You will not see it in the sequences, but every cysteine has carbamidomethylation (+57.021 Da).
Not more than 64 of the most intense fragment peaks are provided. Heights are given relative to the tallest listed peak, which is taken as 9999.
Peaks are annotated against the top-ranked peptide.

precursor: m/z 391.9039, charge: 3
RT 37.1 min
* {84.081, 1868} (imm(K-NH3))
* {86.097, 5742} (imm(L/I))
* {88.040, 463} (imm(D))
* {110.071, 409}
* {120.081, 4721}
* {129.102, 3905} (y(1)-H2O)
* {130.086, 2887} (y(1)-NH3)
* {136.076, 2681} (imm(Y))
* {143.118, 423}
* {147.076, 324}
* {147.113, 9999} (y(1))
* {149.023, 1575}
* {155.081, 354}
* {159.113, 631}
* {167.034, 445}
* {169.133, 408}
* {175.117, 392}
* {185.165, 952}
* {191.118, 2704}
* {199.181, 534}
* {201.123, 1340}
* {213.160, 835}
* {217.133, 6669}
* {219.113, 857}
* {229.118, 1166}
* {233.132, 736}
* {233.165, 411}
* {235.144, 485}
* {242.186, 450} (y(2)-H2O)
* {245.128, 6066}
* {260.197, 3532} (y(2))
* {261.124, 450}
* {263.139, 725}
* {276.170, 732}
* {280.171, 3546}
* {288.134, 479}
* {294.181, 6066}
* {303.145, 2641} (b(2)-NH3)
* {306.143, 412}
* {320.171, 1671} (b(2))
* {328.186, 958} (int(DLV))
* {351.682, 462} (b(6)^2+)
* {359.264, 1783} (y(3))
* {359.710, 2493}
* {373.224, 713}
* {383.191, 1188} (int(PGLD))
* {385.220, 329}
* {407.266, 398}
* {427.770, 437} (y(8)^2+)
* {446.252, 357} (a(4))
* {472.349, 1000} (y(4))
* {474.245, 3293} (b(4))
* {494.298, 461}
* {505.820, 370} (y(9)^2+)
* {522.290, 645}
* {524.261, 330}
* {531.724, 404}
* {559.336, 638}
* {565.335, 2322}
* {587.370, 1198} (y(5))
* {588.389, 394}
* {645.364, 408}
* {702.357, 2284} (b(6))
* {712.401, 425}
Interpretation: YRPGLDLVLK
Confidence: secure, 99%
PTMs: none
Molecular formula: C55H92N14O14
Precursor mass error: -1.6 ppm
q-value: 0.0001
Stretches of unproven order: P3-G4

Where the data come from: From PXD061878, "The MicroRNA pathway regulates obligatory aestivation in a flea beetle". Sample from Psylliodes chrysocephalus. The sample: material: whole body, adult females (pool of 4). The proteins underwent trypsin digestion. Instrument: Q Exactive, HCD.